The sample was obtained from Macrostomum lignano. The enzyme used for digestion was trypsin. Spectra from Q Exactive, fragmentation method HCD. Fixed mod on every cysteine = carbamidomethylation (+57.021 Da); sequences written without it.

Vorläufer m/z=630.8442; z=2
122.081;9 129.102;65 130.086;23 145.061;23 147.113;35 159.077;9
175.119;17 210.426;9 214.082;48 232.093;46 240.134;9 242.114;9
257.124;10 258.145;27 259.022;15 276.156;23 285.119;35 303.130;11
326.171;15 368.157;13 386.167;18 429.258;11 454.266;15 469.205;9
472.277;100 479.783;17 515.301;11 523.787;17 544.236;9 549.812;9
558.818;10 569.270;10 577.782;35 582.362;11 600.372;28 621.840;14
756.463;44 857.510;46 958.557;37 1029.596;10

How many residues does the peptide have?
The peptide has 13 residues.

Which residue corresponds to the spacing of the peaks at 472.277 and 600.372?
Spacing 128.095 -> lysine (K), residue mass 128.095.

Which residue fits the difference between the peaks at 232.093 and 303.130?
The observed gap, 71.037, agrees with the residue mass of alanine (A), 71.037.

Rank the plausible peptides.
SGSATTGVKPVEK 0.99

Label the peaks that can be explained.
129.102 y1-H2O, 130.086 y1-NH3, 145.061 b2, 147.113 y1, 159.077 int(SA), 214.082 b3-H2O, 232.093 b3, 258.145 y2-H2O, 276.156 y2, 285.119 b4-H2O, 303.130 b4, 326.171 int(PVE), 386.167 b5-H2O, 429.258 y8 2+, 454.266 y4-H2O, 472.277 y4, 479.783 y9 2+, 515.301 y10 2+, 544.236 b7-H2O, 549.812 y11-H2O 2+, 558.818 y11 2+, 582.362 y5-H2O, 600.372 y5, 621.840 parent-H2O 2+, 756.463 y7, 857.510 y8, 958.557 y9, 1029.596 y10

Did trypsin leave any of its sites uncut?
Zero.

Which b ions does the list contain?
b2, b3 and b4.